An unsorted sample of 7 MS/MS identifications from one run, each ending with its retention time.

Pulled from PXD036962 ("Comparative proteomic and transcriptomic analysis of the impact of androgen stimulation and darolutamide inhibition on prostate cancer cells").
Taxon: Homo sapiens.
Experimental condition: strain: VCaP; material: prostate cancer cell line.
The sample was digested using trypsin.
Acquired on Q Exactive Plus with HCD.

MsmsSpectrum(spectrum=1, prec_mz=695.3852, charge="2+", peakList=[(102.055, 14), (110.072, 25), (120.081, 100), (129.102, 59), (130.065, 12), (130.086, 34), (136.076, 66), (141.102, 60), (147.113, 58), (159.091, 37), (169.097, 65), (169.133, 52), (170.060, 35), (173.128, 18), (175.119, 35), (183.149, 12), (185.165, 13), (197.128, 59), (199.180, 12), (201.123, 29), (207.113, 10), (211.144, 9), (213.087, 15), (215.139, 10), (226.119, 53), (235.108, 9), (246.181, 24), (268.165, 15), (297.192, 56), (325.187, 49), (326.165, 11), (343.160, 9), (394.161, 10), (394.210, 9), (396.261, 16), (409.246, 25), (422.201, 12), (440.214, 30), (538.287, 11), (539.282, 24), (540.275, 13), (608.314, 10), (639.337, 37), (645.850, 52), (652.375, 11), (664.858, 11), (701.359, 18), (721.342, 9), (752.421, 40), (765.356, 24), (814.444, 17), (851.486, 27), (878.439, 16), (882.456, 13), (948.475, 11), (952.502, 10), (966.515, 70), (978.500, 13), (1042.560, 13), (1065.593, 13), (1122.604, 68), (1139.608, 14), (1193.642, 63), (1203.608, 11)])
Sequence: VPAGVDVITEYVK
Certainty: 99%
Other possibilities: none in contention
Peak identities:
| m/z | ion |
|---|---|
| 966.515 | y8 |
| 1122.604 | y10 |
| 136.076 | Y immonium |
| 169.097 | int. PA |
| 1193.642 | y11 |
| 141.102 | int. PA-CO |
| 197.128 | b2 |
| 129.102 | y1-H2O |
| 147.113 | y1 |
| 297.192 | a4 |
| 226.119 | int. PAG |
| 169.133 | a2 |
| 645.850 | y12(2+) |
| 325.187 | b4 |
| 752.421 | y6 |
| 639.337 | y5 |
| 130.086 | y1-NH3 |
| 440.214 | int. PAGVD |
| 851.486 | y7 |
| 409.246 | y3 |
| 246.181 | y2 |
| 539.282 | b6 |
| 268.165 | b3 |
| 102.055 | E immonium |
| 538.287 | y4 |
| 394.161 | int. TEY |
| 215.139 | int. IT |
| 343.160 | int. AGVD |
Retention time: 72.1 min

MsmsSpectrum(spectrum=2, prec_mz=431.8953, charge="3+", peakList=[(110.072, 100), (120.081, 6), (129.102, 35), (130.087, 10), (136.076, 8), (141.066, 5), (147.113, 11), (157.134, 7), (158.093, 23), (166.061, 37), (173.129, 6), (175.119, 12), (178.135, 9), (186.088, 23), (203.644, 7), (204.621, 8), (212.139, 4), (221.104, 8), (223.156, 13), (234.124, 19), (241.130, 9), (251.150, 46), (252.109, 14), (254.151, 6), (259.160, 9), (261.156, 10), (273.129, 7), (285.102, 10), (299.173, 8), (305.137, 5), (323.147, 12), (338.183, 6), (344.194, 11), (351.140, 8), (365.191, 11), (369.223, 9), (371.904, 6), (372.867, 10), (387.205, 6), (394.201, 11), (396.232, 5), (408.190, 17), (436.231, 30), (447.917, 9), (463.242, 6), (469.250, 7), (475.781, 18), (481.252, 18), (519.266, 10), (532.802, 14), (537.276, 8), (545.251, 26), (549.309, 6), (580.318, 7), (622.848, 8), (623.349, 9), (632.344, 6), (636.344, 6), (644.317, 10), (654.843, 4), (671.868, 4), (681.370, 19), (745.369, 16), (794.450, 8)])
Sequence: IHNAITVHM(+15.99)NK
Certainty: 99%
Other possibilities: none in contention
Peak identities:
| m/z | ion |
|---|---|
| 110.072 | H immonium |
| 251.150 | b2 |
| 129.102 | y1-H2O |
| 436.231 | b4 |
| 545.251 | y4 |
| 681.370 | y6-CH4SO |
| 481.252 | y4-CH4SO |
| 408.190 | y3 |
| 745.369 | y6 |
| 223.156 | a2 |
| 323.147 | int. HNA |
| 365.191 | b3 |
| 344.194 | y3-CH4SO |
| 394.201 | y10(3+) |
| 147.113 | y1 |
| 130.087 | y1-NH3 |
| 644.317 | y5 |
| 261.156 | y2 |
| 241.130 | y4-CH4SO(2+) |
| 794.450 | y7-CH4SO |
| 299.173 | int. NAI |
| 273.129 | y4(2+) |
| 580.318 | y5-CH4SO |
| 338.183 | int. TVH |
| 632.344 | b6-H2O |
| 549.309 | b5 |
Retention time: 21.2 min

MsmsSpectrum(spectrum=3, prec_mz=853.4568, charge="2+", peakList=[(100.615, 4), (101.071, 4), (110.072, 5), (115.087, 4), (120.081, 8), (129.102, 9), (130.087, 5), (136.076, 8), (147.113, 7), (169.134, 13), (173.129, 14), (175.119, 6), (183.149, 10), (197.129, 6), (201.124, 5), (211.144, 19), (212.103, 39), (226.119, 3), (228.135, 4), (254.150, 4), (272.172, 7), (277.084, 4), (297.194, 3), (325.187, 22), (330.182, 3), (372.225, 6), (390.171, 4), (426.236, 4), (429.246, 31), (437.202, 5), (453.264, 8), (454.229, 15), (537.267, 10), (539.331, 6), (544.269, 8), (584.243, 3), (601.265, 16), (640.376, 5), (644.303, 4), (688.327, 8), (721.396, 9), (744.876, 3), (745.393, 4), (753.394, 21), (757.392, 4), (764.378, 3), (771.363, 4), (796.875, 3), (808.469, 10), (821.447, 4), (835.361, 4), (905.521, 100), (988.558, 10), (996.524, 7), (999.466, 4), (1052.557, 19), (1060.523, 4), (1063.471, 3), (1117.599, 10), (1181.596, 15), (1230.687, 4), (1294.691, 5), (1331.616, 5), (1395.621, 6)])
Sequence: SIPNLEM(+15.99)PPATGPLPR
Certainty: 90%
Other possibilities: none in contention
Peak identities:
| m/z | ion |
|---|---|
| 905.521 | y9 |
| 325.187 | int. IPN |
| 753.394 | y14(2+) |
| 1052.557 | y10 |
| 601.265 | int. PNLEM(+15.99) |
| 454.229 | int. PNLE |
| 1181.596 | y11 |
| 173.129 | a2 |
| 988.558 | y10-CH4SO |
| 808.469 | y8 |
| 1117.599 | y11-CH4SO |
| 721.396 | y14-CH4SO(2+) |
| 453.264 | y9(2+) |
| 272.172 | y2 |
| 539.331 | y5 |
| 175.119 | y1 |
| 640.376 | y6 |
| 201.124 | b2 |
| 1294.691 | y12 |
| 1230.687 | y12-CH4SO |
| 821.447 | parent-CH4SO(2+) |
| 390.171 | int. LEM(+15.99) |
| 744.876 | y14-NH3(2+) |
Retention time: 61.4 min

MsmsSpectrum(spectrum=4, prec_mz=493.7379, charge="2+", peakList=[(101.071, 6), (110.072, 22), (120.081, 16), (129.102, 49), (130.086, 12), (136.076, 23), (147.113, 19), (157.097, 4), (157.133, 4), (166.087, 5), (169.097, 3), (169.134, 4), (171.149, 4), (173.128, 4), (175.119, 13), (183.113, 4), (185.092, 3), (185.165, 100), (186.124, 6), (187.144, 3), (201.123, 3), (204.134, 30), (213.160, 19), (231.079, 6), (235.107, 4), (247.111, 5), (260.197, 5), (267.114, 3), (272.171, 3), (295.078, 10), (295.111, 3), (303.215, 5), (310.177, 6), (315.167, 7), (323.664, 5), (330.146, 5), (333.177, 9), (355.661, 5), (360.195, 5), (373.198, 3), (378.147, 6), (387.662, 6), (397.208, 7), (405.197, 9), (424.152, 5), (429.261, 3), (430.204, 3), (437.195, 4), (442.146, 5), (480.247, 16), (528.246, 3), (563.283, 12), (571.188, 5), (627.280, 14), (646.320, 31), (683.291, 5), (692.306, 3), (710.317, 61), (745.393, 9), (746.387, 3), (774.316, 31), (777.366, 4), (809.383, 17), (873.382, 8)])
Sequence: LVM(+15.99)M(+15.99)FEGK
Certainty: 99%
Other possibilities: none in contention
Peak identities:
| m/z | ion |
|---|---|
| 185.165 | a2 |
| 710.317 | y6-CH4SO |
| 129.102 | y1-H2O |
| 774.316 | y6 |
| 204.134 | y2 |
| 147.113 | y1 |
| 213.160 | b2 |
| 809.383 | y7-CH4SO |
| 120.081 | F immonium |
| 480.247 | y4 |
| 627.280 | y5 |
| 563.283 | y5-CH4SO |
| 130.086 | y1-NH3 |
| 295.078 | int. M(+15.99)M(+15.99) |
| 333.177 | y3 |
| 405.197 | y7-CH4SO(2+) |
| 873.382 | y7 |
| 315.167 | y3-H2O |
| 387.662 | y6(2+) |
| 186.124 | y2-H2O |
| 571.188 | int. M(+15.99)M(+15.99)FE |
| 355.661 | y6-CH4SO(2+) |
| 247.111 | int. VM(+15.99) |
| 442.146 | int. M(+15.99)M(+15.99)F |
| 360.195 | b3 |
| 424.152 | int. M(+15.99)FE |
| 437.195 | y7(2+) |
| 267.114 | int. M(+15.99)F-CO |
| 295.111 | int. M(+15.99)F |
Retention time: 35.2 min

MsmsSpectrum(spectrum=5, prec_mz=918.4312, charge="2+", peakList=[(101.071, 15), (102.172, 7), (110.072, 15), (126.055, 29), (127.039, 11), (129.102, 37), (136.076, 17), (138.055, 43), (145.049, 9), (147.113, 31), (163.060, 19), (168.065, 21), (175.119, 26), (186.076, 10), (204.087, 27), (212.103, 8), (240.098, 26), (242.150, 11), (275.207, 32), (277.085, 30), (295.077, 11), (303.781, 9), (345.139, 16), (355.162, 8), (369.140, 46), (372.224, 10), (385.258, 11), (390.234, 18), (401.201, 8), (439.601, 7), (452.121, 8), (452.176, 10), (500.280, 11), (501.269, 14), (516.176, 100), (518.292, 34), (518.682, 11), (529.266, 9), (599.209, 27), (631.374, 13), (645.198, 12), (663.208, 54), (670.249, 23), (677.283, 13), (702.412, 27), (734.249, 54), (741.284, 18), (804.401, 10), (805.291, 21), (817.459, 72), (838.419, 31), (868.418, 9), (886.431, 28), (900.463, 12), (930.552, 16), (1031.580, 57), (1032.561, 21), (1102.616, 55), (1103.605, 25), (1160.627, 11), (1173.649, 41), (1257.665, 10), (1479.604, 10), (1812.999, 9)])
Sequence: (-17.03)-QQEM(+15.99)M(+15.99)AALTDAIQDKK
Certainty: 99%
Other possibilities: none in contention
Peak identities:
| m/z | ion |
|---|---|
| 516.176 | b4 |
| 1031.580 | y9 |
| 1102.616 | y10 |
| 663.208 | b5 |
| 734.249 | b6 |
| 369.140 | b3 |
| 1173.649 | y11 |
| 129.102 | y1-H2O |
| 518.292 | y4 |
| 275.207 | y2 |
| 147.113 | y1 |
| 277.085 | int. EM(+15.99) |
| 886.431 | parent-CH4SO(2+) |
| 599.209 | b5-CH4SO |
| 702.412 | y6 |
| 240.098 | b2 |
| 670.249 | b6-CH4SO |
| 805.291 | b7 |
| 390.234 | y3 |
| 741.284 | b7-CH4SO |
| 101.071 | Q immonium |
| 501.269 | y4-NH3 |
| 631.374 | y5 |
| 645.198 | b5-H2O |
| 500.280 | y4-H2O |
| 242.150 | int. IQ |
| 295.077 | int. M(+15.99)M(+15.99) |
| 452.176 | b4-CH4SO |
| 372.224 | y3-H2O |
| 401.201 | int. ALTD |
| 212.103 | a2 |
Retention time: 48.9 min

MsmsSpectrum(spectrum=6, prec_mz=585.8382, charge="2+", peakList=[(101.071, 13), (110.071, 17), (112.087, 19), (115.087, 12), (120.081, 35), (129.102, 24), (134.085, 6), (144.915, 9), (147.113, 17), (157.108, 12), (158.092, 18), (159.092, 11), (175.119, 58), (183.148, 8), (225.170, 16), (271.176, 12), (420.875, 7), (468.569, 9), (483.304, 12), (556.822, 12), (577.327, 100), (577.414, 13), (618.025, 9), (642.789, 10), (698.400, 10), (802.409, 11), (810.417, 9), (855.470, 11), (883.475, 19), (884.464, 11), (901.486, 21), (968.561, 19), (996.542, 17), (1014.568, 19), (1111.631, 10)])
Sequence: RLVNSQGQLR
Certainty: 99%
Other possibilities: none in contention
Peak identities:
| m/z | ion |
|---|---|
| 577.327 | parent-NH3(2+) |
| 175.119 | y1 |
| 901.486 | y8 |
| 112.087 | R-NH3 immonium |
| 1014.568 | y9 |
| 883.475 | b8 |
| 158.092 | y1-NH3 |
| 101.071 | Q immonium |
| 157.108 | y1-H2O |
| 271.176 | y2-NH3 |
| 483.304 | b4 |
| 884.464 | y8-NH3 |
| 802.409 | y7 |
| 698.400 | b6 |
Retention time: 26.4 min

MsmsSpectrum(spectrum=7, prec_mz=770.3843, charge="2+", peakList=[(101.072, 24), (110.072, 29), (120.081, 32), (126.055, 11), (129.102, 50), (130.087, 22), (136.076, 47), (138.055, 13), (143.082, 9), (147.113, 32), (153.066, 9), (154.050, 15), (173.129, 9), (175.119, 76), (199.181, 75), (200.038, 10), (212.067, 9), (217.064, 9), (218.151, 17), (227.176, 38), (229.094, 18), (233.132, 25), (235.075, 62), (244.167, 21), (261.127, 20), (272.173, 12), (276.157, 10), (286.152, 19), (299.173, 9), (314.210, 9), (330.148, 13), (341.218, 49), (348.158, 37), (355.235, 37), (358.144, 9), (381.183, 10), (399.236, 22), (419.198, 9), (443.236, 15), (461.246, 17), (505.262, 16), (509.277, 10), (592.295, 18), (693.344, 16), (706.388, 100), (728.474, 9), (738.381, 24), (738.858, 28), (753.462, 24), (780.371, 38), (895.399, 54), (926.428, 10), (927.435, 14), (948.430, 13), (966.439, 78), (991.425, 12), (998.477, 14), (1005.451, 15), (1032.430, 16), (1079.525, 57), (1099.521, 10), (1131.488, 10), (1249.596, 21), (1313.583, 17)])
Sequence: ILSM(+15.99)LADSTSTQEK
Certainty: 99%
Other possibilities: none in contention
Peak identities:
| m/z | ion |
|---|---|
| 966.439 | y9 |
| 199.181 | a2 |
| 1079.525 | y10 |
| 895.399 | y8 |
| 129.102 | y1-H2O |
| 227.176 | b2 |
| 780.371 | y7 |
| 348.158 | int. LSM(+15.99) |
| 147.113 | y1 |
| 101.072 | Q immonium |
| 738.381 | parent-CH4SO(2+) |
| 130.087 | y1-NH3 |
| 1249.596 | y12-CH4SO |
| 592.295 | y5 |
| 461.246 | b4 |
| 1313.583 | y12 |
| 505.262 | y4 |
| 693.344 | y6 |
| 443.236 | b4-H2O |
| 948.430 | y9-H2O |
| 330.148 | int. LSM(+15.99)-H2O |
| 276.157 | y2 |
| 314.210 | b3 |
| 419.198 | int. SM(+15.99)LA |
Retention time: 43.1 min